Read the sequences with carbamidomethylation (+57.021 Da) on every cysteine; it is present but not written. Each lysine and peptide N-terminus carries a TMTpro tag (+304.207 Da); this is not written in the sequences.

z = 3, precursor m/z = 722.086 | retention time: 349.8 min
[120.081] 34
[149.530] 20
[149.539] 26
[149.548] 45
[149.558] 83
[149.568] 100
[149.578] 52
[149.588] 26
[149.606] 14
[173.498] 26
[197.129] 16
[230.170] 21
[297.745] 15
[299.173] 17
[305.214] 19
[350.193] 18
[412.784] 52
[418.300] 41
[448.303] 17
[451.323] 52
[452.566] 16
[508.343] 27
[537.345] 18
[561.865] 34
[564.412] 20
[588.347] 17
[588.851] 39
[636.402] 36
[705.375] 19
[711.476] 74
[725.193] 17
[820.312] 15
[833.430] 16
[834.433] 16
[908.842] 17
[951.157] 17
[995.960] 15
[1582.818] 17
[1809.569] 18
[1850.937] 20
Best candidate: LPPVLANLMGSMGAGK
Confidence in the match: 90%
Competing matches: none in contention
Mods: only the fixed ones
Molecular formula: C84[13C]14H168N20[15N]4O25S2
Explained intensity: 21%
Cleavages seen: 5 of 15
Protein match: Serine/threonine-protein phosphatase 1 regulatory subunit 10 (Ppp1r10, Q80W00)
Organism: Mus musculus
Precursor neutral mass: 2163.236 Da
Fragment matches: b4+ 711.476 | y1+ 451.323 | b1+ 418.300 | y4+ 636.402 | y2+ 508.343 | whole tag 305.214

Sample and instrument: The origin of the sample is Mus musculus. Enzymatic digestion was performed using trypsin. Acquired on Orbitrap Fusion with HCD.